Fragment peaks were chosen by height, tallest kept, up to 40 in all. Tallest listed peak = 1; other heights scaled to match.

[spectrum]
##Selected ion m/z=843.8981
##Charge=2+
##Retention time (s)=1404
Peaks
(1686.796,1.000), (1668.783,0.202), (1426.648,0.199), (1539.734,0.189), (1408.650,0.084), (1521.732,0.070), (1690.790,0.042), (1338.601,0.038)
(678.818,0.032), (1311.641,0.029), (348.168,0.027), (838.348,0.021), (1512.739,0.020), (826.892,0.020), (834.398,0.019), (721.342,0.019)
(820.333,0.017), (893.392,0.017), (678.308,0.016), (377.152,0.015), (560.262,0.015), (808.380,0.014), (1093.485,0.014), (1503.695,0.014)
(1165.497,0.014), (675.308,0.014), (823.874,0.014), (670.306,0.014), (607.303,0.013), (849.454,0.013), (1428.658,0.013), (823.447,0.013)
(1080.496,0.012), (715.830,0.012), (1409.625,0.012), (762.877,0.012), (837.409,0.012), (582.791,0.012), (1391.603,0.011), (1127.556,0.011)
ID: [+42.0106]-WFANNYKNFGAALE
Probability: 85%
Theoretical neutral mass: 1685.7838 Da
Error: -1.3 ppm
Intensity explained: 33%
Cleavages seen: 7 of 13
Protein match: Eukaryotic peptide chain release factor subunit 1 (erfa-1, O16520)
Location: 384-397
Observed mass: 1685.782 Da
Residues the ladder does not order: W1-F2, A3-Y6, F9-A11
Peak labels: 607.303 y6; 721.342 y7; 849.454 y8; 1311.641 y12; 838.348 b6; 1080.496 b8; 678.308 b11(2+); 1426.648 b12; 1539.734 b13; 820.333 b6-18; 1338.601 b11-17; 1408.650 b12-18; 1409.625 b12-17; 1521.732 b13-18; 348.168 a2

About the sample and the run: The sample analysed here came from Caenorhabditis elegans. Protease: Glu-C.